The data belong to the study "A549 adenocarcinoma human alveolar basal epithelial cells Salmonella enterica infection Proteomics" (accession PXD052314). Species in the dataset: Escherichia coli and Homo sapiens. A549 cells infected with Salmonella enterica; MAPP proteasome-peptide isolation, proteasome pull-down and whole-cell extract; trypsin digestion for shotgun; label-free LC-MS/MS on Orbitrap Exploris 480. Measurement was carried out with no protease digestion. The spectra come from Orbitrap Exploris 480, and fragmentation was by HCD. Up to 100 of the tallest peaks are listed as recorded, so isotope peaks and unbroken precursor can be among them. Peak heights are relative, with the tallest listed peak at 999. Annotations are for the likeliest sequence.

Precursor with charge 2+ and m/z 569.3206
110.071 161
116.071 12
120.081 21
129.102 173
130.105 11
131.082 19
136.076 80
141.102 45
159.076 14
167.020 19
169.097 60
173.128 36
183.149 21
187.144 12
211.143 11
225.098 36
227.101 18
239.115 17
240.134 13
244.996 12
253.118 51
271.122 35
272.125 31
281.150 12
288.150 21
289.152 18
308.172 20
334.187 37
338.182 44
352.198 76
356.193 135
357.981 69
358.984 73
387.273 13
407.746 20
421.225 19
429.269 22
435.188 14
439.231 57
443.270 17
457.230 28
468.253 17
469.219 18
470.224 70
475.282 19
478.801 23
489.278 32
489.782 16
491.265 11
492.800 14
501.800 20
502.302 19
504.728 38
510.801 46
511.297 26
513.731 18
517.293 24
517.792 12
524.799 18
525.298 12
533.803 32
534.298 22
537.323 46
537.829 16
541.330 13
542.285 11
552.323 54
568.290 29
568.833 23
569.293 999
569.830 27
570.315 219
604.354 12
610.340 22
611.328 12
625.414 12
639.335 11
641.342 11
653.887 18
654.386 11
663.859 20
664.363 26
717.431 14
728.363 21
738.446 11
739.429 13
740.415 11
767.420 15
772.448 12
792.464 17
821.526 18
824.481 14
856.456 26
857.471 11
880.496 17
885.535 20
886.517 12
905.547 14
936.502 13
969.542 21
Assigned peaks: 136.076 -> immonium Y; 141.102 -> a2; 169.097 -> b2; 253.118 -> y2; 443.270 -> b8^2+; 501.800 -> y9-CH4SO^2+; 502.302 -> y9-CH4SO^2+ isotope; 524.799 -> b9^2+; 525.298 -> b9^2+ isotope; 533.803 -> y9^2+; 537.323 -> p-CH4SO^2+; 537.829 -> p-CH4SO^2+ isotope; 625.414 -> b6; 641.342 -> y5; 728.363 -> y6; 772.448 -> b7; 792.464 -> y7-CH4SO; 821.526 -> b8-CH4SO; 856.456 -> y7; 885.535 -> b8; 905.547 -> y8-CH4SO; 969.542 -> y8
Match: APLKSKM(+15.99)IYA
Probability correct: 99%
PTMs: oxidation on M7
Formula: C52H88N12O14S
Calculated monoisotopic mass: 1136.6264 Da
Cleavages seen: 9 of 9
Order taken from the database: none